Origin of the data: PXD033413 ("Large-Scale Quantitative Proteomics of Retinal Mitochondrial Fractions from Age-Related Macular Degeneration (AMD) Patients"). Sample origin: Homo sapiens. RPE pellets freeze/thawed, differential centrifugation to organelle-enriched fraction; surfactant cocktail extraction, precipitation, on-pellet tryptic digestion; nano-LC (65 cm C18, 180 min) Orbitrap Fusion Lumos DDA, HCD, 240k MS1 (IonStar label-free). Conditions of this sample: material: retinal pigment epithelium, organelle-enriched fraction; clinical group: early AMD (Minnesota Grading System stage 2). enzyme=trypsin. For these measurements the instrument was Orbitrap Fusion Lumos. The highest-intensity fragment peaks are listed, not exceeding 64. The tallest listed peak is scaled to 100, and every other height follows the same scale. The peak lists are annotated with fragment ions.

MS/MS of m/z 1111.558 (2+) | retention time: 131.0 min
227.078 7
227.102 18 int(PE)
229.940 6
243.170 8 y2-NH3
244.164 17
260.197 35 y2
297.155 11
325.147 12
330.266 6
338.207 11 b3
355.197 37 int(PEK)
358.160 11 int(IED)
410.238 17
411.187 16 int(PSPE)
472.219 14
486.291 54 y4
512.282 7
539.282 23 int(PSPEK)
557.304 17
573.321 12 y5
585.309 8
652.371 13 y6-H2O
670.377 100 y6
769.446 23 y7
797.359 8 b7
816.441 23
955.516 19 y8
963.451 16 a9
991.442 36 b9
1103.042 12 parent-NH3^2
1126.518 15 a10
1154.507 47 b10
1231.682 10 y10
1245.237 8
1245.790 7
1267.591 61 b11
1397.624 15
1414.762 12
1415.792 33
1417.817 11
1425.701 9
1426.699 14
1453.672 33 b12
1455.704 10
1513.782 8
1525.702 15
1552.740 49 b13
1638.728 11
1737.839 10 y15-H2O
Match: [Gln->pyro-Glu]-QIIEDQSGHYIWVPSPEKL
Posterior probability: 0.99
Modifications: cyclisation to pyroglutamate on the N-terminus | Elemental formula: C103H152N24O31 | Theoretical neutral mass: 2221.1055 Da | Matched intensity: 69% | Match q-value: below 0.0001 | From protein: Disks large homolog 3 (DLG3, Q92796) | Organism: Homo sapiens | Observed mass: 2221.101 Da